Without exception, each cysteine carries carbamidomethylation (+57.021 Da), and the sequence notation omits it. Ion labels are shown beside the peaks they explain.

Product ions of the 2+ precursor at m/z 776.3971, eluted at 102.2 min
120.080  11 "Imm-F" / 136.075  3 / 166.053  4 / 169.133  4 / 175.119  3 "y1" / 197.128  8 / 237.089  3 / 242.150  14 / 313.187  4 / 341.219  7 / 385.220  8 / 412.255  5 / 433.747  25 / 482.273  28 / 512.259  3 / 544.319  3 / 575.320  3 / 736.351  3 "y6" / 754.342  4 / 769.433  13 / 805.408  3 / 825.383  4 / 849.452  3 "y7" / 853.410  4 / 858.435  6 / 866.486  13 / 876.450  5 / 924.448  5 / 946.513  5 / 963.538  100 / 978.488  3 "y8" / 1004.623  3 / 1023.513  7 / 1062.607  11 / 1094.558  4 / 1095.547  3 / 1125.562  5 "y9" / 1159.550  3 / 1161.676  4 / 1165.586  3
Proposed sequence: AGANLFELEN[Deamidated]FVAR
Confidence: toss-up, 60%
Other contenders: other, toss-up, 40%

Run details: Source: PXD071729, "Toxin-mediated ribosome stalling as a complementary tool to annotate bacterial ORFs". organism=Mycobacterium tuberculosis H37Rv. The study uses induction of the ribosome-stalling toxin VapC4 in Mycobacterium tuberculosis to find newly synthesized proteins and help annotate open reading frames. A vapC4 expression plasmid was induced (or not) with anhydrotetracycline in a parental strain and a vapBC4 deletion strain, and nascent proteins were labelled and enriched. Digestion was done with trypsin. Which instrument? Orbitrap Eclipse.